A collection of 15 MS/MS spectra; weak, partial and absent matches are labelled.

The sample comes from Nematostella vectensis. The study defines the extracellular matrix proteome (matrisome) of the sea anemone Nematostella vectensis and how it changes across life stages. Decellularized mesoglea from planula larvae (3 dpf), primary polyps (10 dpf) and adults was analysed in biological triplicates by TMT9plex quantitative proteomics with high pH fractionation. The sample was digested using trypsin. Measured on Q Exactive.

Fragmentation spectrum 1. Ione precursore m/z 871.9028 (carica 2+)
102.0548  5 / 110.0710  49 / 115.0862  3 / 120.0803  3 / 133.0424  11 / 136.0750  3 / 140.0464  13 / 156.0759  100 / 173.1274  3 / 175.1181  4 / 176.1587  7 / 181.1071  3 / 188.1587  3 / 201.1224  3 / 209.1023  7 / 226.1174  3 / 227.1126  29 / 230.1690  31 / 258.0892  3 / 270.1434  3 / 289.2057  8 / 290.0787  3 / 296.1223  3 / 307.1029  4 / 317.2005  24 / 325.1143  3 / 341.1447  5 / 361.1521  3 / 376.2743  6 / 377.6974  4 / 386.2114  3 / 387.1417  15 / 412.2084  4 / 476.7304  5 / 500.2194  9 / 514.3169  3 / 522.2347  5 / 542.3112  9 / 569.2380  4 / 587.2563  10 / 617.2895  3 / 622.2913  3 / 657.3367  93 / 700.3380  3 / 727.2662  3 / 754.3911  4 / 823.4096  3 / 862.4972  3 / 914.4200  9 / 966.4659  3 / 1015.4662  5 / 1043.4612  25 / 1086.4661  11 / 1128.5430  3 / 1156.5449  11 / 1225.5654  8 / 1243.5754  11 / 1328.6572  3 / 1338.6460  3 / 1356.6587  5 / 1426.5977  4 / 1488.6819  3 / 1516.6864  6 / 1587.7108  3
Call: unassigned

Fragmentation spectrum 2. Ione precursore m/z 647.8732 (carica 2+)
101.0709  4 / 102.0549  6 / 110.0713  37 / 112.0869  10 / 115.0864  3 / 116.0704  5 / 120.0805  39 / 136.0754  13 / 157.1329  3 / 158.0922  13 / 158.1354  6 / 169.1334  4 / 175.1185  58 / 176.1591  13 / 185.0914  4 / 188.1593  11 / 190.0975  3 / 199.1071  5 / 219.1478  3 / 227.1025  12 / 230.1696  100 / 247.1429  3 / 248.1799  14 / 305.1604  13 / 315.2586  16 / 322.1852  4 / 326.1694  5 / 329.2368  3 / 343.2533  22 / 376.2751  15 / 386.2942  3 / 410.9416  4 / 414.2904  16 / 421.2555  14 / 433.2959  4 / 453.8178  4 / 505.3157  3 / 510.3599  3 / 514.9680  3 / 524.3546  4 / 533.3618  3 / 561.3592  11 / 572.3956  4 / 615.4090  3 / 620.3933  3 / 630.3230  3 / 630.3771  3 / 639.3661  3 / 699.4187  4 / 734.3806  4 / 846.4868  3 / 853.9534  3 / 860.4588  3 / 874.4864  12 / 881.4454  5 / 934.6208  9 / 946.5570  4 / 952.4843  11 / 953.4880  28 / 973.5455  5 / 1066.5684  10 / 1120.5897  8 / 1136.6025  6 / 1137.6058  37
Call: [+229.1629]-LAFSPEVFR
ID confidence: 85%
Runners-up: another sequence or form - 15%
Assignments: E immonium = 102.0549; R-NH3 immonium = 112.0869; F immonium = 120.0805; y1-NH3 = 158.0922; y1 = 175.1185; cleaved tag = 230.1696; y2-NH3 = 305.1604; a1 = 315.2586; y2 = 322.1852; PEV internal = 326.1694; b1 = 343.2533; a2 = 386.2942; b2 = 414.2904; y3 = 421.2555; a3 = 533.3618; b3 = 561.3592; y5-NH3 = 630.3230; b4-H2O = 630.3771; y6 = 734.3806; a6 = 846.4868; b6 = 874.4864; y7 = 881.4454; y8 = 952.4843; b7 = 973.5455

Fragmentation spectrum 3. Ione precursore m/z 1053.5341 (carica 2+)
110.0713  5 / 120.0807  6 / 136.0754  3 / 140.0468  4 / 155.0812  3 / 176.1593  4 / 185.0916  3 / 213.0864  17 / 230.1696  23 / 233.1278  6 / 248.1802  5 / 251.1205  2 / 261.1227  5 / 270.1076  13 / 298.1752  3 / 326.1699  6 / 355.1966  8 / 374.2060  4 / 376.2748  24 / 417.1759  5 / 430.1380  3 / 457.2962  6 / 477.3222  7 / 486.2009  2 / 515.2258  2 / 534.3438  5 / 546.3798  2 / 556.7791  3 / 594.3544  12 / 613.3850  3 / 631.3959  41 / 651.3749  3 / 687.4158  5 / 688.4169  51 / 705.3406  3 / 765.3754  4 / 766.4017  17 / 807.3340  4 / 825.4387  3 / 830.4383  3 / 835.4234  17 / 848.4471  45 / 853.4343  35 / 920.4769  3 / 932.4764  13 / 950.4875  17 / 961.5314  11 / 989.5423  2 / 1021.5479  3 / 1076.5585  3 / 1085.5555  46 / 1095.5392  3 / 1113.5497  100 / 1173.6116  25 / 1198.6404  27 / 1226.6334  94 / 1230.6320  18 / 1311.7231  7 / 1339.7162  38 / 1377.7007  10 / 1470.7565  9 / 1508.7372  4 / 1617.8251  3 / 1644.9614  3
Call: unassigned

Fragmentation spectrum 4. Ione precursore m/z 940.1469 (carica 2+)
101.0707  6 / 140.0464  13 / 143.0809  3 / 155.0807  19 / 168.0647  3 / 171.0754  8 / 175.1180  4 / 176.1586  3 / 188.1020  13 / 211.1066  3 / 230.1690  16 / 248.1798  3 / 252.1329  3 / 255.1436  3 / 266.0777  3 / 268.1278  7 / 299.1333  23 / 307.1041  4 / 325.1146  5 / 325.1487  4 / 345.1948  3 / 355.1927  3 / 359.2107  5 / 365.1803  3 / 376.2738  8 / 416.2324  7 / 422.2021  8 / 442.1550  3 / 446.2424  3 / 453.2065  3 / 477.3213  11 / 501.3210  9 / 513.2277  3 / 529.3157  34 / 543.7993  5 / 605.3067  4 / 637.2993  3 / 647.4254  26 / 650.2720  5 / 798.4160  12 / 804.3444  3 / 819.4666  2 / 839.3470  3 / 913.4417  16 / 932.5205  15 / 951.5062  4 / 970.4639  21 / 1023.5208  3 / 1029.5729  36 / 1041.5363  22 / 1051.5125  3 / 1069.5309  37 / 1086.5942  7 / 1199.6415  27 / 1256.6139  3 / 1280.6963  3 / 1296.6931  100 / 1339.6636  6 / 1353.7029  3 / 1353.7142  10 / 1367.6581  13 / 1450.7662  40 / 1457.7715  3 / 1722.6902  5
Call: none found

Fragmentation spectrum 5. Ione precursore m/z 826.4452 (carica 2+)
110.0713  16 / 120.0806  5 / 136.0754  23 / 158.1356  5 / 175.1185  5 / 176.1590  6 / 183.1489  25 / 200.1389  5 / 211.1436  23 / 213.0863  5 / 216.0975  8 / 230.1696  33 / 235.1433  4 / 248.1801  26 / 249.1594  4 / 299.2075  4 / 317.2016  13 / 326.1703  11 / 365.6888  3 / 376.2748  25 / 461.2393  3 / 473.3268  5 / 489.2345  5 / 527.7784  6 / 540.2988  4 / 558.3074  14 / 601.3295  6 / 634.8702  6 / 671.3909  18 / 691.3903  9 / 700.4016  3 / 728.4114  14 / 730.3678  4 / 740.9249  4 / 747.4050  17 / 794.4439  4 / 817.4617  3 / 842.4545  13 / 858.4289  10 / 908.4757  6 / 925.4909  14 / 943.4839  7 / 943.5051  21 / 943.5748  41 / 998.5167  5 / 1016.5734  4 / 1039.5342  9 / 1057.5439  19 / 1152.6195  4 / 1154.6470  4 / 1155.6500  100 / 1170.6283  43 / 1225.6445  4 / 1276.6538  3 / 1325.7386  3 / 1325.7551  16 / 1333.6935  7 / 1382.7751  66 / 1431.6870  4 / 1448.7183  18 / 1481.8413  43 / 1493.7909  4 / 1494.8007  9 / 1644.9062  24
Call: no reliable match

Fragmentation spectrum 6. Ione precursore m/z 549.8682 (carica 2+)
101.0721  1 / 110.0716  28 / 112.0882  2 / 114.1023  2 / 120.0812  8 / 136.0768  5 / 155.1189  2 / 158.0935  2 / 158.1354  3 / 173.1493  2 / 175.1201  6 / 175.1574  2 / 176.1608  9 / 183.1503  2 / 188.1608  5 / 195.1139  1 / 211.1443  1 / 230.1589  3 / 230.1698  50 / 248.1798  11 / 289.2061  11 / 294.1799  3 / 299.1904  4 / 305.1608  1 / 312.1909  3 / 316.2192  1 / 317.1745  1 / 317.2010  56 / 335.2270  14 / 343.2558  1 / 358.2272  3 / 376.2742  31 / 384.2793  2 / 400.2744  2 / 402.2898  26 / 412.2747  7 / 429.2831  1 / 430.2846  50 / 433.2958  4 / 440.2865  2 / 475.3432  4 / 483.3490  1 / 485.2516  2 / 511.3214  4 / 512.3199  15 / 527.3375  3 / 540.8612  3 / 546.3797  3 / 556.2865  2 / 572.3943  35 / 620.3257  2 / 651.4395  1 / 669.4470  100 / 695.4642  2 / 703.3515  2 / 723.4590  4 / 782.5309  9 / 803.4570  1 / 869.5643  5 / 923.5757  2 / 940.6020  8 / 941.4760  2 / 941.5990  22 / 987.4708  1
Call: unknown

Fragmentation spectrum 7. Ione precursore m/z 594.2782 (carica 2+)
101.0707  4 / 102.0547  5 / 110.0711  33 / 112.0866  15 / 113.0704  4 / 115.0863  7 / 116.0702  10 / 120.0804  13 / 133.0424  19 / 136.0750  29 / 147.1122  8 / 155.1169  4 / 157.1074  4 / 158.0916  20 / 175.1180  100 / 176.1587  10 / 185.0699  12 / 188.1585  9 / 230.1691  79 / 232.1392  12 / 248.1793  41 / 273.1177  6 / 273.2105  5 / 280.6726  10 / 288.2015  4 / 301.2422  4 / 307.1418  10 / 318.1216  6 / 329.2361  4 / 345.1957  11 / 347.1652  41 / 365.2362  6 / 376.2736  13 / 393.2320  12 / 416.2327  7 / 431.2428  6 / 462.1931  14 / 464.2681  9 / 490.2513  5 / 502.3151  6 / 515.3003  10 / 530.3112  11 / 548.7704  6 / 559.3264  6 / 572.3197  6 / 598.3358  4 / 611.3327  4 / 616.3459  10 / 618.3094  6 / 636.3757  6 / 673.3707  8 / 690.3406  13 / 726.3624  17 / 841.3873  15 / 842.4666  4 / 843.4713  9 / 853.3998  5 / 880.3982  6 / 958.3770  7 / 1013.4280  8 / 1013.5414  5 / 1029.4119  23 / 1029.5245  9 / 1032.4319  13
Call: [+229.1629]-YAFDDGDR
ID confidence: 85%
Runners-up: another sequence or form - 15%
Assignments: R-NH3 immonium = 112.0866; F immonium = 120.0804; Y immonium = 136.0750; y1-H2O = 157.1074; y1-NH3 = 158.0916; y1 = 175.1180; cleaved tag = 230.1691; y2-NH3 = 273.1177; y3 = 347.1652; a1 = 365.2362; b1 = 393.2320; y4 = 462.1931; b2 = 464.2681; b3 = 611.3327; b4 = 726.3624; b5 = 841.3873; b6-H2O = 880.3982; b7 = 1013.4280

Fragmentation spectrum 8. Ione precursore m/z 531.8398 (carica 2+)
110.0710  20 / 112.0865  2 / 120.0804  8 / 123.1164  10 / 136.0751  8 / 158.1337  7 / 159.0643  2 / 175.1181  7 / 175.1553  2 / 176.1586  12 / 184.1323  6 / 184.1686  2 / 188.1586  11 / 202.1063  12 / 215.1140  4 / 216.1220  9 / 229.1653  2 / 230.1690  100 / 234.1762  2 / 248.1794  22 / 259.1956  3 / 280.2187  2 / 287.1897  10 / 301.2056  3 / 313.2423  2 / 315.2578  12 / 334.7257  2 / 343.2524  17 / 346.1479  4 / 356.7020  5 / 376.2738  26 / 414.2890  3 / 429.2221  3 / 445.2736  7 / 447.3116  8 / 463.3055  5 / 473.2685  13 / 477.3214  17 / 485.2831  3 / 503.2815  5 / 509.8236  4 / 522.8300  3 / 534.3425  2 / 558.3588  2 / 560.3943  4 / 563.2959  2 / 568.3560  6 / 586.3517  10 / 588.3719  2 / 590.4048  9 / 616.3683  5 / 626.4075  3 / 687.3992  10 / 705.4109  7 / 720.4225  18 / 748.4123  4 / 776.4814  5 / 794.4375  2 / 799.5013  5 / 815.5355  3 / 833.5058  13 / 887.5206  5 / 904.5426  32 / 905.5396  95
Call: no peptide assigned

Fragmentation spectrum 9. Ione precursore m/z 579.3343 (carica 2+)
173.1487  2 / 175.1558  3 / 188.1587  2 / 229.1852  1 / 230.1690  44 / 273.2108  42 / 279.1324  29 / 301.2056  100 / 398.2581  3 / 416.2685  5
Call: unknown

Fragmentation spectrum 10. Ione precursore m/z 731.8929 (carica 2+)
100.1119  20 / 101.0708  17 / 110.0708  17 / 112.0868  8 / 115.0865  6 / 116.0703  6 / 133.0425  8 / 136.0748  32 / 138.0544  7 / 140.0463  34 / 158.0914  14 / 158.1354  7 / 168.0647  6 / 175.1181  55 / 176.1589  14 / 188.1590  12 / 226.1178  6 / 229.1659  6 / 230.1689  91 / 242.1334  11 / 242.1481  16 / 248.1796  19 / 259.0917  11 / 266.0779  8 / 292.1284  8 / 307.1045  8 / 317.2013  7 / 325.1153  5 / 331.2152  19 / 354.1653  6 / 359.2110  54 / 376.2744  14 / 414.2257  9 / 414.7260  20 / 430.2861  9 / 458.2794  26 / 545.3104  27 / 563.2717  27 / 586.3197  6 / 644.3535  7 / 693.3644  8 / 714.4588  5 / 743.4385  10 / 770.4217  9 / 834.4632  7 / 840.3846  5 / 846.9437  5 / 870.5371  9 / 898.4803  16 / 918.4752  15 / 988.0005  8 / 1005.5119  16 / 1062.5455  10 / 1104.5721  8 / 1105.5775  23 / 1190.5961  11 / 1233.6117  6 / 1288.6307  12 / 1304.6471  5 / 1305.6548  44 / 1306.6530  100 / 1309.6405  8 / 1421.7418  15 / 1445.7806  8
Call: [+229.1629]-EVSPQGAYQVR
ID confidence: 80%
Runners-up: another sequence or form - 20%
Assignments: Q immonium = 101.0708; R-NH3 immonium = 112.0868; Y immonium = 136.0748; y1-NH3 = 158.0914; y1 = 175.1181; cleaved tag = 230.1689; GAY internal = 292.1284; a1 = 331.2152; b1 = 359.2110; a2 = 430.2861; b2 = 458.2794; b3 = 545.3104; y6 = 693.3644; b5 = 770.4217; b7 = 898.4803; y8 = 918.4752; y9 = 1005.5119; y10 = 1104.5721

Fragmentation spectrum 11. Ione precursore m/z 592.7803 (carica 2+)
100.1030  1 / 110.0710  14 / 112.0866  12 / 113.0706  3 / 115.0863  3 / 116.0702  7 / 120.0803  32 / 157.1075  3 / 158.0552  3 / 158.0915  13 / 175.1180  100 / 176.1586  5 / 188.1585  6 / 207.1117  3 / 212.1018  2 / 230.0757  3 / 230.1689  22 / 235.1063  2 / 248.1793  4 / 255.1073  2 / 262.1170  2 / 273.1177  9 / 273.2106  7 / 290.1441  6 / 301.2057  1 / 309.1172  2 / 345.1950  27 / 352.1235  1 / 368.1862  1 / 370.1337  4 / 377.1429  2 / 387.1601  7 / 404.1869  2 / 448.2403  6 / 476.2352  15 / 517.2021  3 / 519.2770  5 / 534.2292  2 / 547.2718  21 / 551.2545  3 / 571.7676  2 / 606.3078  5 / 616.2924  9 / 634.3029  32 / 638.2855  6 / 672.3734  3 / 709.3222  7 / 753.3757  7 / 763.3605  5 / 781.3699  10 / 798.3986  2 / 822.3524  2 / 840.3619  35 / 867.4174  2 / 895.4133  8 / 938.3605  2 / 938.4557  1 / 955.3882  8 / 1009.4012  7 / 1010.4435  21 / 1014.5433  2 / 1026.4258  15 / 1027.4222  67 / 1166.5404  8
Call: unknown

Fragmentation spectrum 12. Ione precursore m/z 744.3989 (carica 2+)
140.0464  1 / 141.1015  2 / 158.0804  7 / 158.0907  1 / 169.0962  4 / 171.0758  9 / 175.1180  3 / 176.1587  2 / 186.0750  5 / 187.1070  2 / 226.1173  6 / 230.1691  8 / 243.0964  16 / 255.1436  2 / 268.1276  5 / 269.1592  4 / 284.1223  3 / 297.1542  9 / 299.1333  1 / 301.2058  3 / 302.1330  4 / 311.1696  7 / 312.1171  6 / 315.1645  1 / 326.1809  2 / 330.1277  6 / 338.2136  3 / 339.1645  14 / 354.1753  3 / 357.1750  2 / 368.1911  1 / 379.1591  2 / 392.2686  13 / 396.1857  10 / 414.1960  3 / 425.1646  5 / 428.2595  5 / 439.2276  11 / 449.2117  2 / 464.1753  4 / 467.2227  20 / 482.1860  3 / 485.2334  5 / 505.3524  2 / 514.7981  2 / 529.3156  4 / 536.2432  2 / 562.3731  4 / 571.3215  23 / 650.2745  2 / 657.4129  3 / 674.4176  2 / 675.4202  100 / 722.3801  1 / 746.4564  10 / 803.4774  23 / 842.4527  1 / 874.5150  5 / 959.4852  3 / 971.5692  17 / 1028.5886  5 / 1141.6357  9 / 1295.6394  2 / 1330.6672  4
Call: [+229.1629]-ALDQGQEITAGR
ID confidence: 30%
Runners-up: another sequence or form - 70%
Assignments: y1-NH3 = 158.0907; y1 = 175.1180; cleaved tag = 230.1691; b1 = 301.2058; y6-NH3++ = 315.1645; b3 = 529.3156; b6 = 842.4527; y9 = 959.4852

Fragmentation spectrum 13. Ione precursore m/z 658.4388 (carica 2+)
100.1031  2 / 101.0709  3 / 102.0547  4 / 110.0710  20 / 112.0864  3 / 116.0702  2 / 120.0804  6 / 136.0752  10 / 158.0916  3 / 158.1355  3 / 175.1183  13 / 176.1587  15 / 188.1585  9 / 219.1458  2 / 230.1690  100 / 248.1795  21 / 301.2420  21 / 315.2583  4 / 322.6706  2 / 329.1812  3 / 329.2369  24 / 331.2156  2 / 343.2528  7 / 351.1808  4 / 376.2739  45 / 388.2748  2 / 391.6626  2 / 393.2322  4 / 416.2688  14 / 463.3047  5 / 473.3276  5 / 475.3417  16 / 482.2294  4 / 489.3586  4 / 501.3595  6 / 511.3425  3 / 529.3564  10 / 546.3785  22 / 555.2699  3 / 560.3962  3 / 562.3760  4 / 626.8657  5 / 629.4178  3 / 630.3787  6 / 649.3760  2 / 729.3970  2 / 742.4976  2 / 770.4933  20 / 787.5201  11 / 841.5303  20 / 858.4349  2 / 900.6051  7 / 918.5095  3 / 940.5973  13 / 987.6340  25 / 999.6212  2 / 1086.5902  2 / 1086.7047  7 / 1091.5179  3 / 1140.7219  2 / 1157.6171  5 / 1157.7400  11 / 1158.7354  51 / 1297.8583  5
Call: [+229.1629]-VSLQLAVK[+229.1629]
ID confidence: 85%
Runners-up: another sequence or form - 15%
Assignments: Q immonium = 101.0709; cleaved tag = 230.1690; a1 = 301.2420; SLQ internal = 329.1812; b1 = 329.2369; y1 = 376.2739; a2 = 388.2748; b2 = 416.2688; y2 = 475.3417; a3 = 501.3595; b3-H2O = 511.3425; b3 = 529.3564; y3 = 546.3785; a5 = 742.4976; b5 = 770.4933; y5 = 787.5201; b6 = 841.5303; y6 = 900.6051; b7 = 940.5973; y7 = 987.6340

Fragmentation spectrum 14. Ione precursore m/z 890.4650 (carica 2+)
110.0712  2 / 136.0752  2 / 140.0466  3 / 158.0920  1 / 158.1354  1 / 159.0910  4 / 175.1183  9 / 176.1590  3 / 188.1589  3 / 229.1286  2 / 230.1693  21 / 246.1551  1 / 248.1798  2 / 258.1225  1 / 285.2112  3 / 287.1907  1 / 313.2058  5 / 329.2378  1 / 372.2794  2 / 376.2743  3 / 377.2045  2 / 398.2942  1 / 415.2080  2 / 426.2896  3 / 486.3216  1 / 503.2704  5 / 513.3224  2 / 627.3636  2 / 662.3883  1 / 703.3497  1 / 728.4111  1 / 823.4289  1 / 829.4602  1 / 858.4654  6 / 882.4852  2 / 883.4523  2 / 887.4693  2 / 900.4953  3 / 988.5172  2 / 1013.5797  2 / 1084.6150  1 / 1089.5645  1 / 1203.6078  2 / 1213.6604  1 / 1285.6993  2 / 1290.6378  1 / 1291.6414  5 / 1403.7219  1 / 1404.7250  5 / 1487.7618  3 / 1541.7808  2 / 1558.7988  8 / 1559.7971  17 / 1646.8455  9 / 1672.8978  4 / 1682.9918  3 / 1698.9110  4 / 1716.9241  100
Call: no peptide assigned

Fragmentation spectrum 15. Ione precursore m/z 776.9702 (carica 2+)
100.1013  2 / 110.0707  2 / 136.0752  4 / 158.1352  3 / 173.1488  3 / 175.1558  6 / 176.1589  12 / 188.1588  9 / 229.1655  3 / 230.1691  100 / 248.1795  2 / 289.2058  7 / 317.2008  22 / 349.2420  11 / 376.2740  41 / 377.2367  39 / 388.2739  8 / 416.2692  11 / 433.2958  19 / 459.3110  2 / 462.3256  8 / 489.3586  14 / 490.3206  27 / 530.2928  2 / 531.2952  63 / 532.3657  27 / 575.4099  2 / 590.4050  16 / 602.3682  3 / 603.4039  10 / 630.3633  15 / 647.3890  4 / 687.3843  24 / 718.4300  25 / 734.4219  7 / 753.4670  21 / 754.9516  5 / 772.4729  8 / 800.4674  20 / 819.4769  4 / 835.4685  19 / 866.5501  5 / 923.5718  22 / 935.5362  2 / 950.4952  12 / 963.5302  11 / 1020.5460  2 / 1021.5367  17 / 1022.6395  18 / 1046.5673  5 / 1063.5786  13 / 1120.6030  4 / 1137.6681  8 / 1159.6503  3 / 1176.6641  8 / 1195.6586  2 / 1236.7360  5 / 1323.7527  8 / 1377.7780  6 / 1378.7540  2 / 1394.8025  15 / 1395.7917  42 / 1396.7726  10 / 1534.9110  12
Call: no confident match